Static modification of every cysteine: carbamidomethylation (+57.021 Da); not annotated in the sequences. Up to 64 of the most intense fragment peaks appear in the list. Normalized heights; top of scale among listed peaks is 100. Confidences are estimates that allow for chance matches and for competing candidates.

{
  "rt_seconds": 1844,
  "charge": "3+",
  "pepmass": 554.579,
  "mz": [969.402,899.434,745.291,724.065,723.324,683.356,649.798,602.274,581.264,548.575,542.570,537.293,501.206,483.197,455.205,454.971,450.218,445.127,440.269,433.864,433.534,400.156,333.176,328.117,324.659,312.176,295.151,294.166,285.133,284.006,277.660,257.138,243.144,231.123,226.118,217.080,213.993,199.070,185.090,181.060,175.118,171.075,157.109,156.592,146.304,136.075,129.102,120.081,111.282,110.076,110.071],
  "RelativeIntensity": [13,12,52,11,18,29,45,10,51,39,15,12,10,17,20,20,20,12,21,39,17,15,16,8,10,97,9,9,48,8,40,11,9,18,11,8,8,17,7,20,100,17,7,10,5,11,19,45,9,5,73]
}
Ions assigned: 175.118 (y1), 312.176 (y2), 156.592 (y2^2), 440.269 (y3), 277.660 (y4^2), 683.356 (y5), 899.434 (y7), 450.218 (y7^2), 581.264 (y9^2), 649.798 (y10^2), 433.534 (y10^3), 723.324 (y11^2), 217.080 (b2), 501.206 (b4), 157.109 (y1-H2O), 294.166 (y2-H2O), 295.151 (y2-NH3), 333.176 (y5-H2O^2), 199.070 (b2-H2O), 483.197 (b4-H2O), 745.291 (b6-H2O), 548.575 (p-H2O^3), 243.144 (NK internal), 257.138 (FH-CO internal), 285.133 (FH internal), 110.071 (H immonium), 120.081 (F immonium)
First choice: (+42.01)-SSFHFDSEENKHR (confidence 0.99)
Elemental formula: C71H100N22O25
Bonds covered: 9 of 12

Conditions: Material from Homo sapiens was analysed. MS2 fragmentation method: HCD.